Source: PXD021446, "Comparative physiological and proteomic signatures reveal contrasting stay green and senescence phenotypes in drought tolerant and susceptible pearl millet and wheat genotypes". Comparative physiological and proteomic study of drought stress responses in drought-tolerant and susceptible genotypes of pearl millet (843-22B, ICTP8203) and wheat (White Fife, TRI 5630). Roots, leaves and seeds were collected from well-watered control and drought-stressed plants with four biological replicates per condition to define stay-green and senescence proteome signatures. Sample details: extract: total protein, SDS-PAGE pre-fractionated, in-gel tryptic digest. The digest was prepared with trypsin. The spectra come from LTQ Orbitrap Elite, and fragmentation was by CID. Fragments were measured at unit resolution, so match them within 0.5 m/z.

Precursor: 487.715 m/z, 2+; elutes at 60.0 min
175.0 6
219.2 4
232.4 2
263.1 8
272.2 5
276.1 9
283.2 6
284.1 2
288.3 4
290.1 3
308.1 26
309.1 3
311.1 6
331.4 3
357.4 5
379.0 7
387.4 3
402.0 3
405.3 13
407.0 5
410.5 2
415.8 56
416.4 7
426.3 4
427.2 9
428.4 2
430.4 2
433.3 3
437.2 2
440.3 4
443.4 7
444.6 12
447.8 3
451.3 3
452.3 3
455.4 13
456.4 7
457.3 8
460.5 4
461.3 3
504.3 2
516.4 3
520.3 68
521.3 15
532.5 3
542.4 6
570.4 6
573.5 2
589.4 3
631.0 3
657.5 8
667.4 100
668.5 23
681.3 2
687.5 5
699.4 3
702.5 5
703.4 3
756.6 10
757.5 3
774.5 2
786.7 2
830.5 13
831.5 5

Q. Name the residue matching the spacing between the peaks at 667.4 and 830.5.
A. The difference is 163.1, which corresponds to tyrosine (Y), residue mass 163.1.

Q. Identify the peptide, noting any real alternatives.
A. SGYFDETR - very high, 99%

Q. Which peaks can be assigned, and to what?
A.
276.1 y2
405.3 y3
520.3 y4
667.4 y5
830.5 y6
415.8 y6 2+
444.6 y7 2+
308.1 b3
455.4 b4
570.4 b5
699.4 b6
387.4 y3-H2O
290.1 b3-H2O
437.2 b4-H2O
681.3 b6-H2O
427.2 a4
521.3 y4 iso1
668.5 y5 iso1
831.5 y6 iso1

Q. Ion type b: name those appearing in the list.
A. b3, b4, b5 and b6.

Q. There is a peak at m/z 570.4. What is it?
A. That peak, m/z 570.4, is b5: the first 5 residues (SGYFD), charge 1+.

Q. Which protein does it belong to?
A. phosphoglycerate mutase (2,3-diphosphoglycerate-independent) (LOC123071196, A0A9R1JVQ3, Triticum aestivum), residues 372 to 379; it is shared, with other genes numbering 4.

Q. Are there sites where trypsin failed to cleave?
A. Missed cleavages: none.